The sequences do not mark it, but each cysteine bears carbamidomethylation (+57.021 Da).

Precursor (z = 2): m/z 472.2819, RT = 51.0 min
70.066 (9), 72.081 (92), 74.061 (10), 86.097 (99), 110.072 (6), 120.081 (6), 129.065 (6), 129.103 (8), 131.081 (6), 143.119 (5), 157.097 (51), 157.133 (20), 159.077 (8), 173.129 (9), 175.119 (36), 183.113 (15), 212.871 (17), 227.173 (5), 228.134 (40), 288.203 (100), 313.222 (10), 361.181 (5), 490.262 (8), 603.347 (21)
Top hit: VGAIISDIR
Confidence: 99%
PTMs: none
Elemental formula: C41H74N12O13
Calculated mass: 942.5498 Da
Error: -0.6 ppm
Explained intensity: 79%
Backbone bonds with an ion: 6 of 8
Observed mass: 942.549 Da
Residues whose order the peaks leave open: V1-G2, S6-D7
Peak annotations: 288.20: y2; 86.10: Imm-L/I; 72.08: Imm-V; 157.10: b2; 228.13: b3; 175.12: y1; 603.35: y5; 129.10: a2; 490.26: y4; 129.07: internal GA; 227.17: internal II

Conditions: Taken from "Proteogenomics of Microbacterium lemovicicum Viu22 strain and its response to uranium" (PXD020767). Species sampled: Microbacterium sp. LEw-1055. Sample conditions: strain: Viu22. Digestion of the proteins employed trypsin. Acquired on Q Exactive HF.